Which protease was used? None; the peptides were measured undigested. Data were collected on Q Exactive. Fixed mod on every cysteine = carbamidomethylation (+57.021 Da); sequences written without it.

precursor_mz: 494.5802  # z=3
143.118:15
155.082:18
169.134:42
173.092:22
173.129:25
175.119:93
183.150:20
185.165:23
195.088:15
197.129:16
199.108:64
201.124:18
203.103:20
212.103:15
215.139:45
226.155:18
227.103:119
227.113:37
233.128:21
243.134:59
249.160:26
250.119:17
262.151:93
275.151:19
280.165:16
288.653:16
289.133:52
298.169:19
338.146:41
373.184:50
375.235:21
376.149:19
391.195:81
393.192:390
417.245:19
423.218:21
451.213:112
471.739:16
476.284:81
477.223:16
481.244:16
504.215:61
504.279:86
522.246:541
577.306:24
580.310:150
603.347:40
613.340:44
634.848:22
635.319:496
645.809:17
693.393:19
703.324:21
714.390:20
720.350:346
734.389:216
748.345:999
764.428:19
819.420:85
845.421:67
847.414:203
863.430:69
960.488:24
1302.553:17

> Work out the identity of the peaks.
y3 +SRM	393.19
y5 +LE	635.32
y6 +V	734.39
y7 +E	863.43
b3 +RYM	451.21
b4 +A	522.25
b6 +PE	748.35
b7 +V	847.41
y2-NH3	289.13
y7-H2O	845.42
a3	423.22
a6	720.35
a7	819.42
internal-PE-CO	199.11
internal-LE-CO	215.14
internal-PE	227.10
internal-LE	243.13
internal-ESR	373.18

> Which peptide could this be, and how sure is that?
RYMAPEVLESRM
How sure: 99%
Competing matches: none in contention

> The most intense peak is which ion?
m/z 748.345 = b6; the first 6 residues (RYMAPE), charge 1+.

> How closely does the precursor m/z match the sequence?
Theory gives m/z 494.5795; the error is then +1.4 ppm.